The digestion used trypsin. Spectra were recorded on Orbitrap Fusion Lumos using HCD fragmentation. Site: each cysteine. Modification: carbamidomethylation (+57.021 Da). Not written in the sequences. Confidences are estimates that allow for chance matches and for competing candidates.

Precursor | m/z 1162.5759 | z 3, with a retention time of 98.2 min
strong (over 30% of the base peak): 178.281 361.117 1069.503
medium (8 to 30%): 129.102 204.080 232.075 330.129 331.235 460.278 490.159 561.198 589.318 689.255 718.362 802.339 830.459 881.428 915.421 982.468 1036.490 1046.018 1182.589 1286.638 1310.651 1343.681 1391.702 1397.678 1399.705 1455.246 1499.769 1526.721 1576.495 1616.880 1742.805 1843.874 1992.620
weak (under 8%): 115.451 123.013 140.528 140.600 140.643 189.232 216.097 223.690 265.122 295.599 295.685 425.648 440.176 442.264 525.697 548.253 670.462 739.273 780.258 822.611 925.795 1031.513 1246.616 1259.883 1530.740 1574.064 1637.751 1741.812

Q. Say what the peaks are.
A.
331.235	y3 +LAK
460.278	y4 +E
589.318	y5 +E
718.362	y6 +E
881.428	y7 +Y
982.468	y8 +T
1069.503	y9 +S
1182.589	y10 +I
1310.651	y11 +Q
1397.678	y12 +S
1526.721	y13 +E
1741.812	y15 +SQ
232.075	b2 +CA
361.117	b3 +E
490.159	b4 +E
561.198	b5 +A
689.255	b6 +Q
802.339	b7 +L
915.421	b8 +I
1530.740	b14
129.102	y1-H2O
442.264	y4-H2O
1637.751	y14-NH3
1036.490	b19-NH3²⁺
204.080	a2
216.097	int(SQ)
330.129	int(AEE)
1742.805	y15 iso1

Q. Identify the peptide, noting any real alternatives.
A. CAEEAQLISSLKAELTSQESQISTYEEELAK, probability 90%

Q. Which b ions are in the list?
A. b2, b3, b4, b5, b6, b7, b8 and b14.

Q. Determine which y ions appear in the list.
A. y3, y4, y5, y6, y7, y8, y9, y10, y11, y12, y13 and y15.

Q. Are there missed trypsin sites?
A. The chain stayed uncut after K12, which makes 1.

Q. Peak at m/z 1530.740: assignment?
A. The annotation at m/z 1530.740 is b14, which stands for the first 14 residues (CAEEAQLISSLKAE), charge 1+.